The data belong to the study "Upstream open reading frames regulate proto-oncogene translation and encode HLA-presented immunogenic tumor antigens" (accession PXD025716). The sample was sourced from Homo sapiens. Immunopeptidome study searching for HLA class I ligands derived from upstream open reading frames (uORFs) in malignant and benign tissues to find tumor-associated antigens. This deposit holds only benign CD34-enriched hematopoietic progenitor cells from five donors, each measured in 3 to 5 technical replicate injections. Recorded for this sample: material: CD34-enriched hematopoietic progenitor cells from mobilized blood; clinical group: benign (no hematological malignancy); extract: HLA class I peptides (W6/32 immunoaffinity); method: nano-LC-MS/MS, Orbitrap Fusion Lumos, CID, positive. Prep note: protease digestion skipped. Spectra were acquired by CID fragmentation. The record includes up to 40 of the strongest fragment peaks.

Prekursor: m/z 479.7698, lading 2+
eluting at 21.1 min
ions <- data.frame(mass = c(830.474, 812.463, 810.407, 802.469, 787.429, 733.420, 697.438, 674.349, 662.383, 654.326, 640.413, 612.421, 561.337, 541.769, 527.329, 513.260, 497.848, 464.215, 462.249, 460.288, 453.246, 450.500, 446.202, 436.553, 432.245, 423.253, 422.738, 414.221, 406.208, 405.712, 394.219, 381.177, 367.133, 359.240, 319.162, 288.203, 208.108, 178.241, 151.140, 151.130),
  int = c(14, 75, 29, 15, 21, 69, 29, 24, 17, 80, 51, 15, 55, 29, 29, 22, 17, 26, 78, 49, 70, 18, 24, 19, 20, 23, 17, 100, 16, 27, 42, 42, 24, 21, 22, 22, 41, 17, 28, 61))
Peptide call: QPATTTARL, 0.99
Mods: none
Molecular formula: C40H71N13O14
Precursor mass error: +0.7 ppm
Explained intensity: 40%
Backbone bonds with an ion: 8 of 8
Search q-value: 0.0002
Precursor neutral mass: 957.525 Da
Fragment assignments:
mz,ion
414.221,b8++
812.463,y8-H2O
733.420,y7
561.337,y5
460.288,y4
381.177,b4-NH3
208.108,b2-H2O
810.407,b8-NH3
405.712,b8-NH3++
288.203,y2
359.240,y3
662.383,y6
830.474,y8
Probably co-isolated: RIASVLGDK, 2+, precursor 479.79. Ions: y3 319.162, y4 432.245, b5 527.329, b6 640.413, b7 697.438, y8 802.469